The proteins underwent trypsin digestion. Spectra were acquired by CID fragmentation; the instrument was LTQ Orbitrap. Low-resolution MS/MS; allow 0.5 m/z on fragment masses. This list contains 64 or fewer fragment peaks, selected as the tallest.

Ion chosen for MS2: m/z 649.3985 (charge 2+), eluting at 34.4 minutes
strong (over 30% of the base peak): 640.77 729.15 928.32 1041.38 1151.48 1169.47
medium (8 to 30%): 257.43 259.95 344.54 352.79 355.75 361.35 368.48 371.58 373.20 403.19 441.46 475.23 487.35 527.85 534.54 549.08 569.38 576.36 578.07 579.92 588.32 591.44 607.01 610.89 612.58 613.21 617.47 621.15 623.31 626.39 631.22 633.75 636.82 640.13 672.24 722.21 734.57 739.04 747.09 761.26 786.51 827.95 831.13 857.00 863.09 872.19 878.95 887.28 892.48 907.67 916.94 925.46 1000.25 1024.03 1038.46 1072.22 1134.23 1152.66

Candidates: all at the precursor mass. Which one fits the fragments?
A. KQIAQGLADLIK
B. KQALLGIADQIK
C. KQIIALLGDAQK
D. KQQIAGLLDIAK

A. For the b and y ions, the match counts are 16 for A, 10 for B, 9 for C and 10 for D.

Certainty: firm
Annotated peaks:
y10+ 1041.38
y9+ 928.32
y11+ 1169.47
b11+ 1151.48
y7+ 729.15
b11+ M+1 1152.66
b9+ 925.46
y3+ 373.20
b10+ 1038.46
b7-NH3+ 722.21
y2+ 259.95
precursor-H2O++ 640.13
y6+ 672.24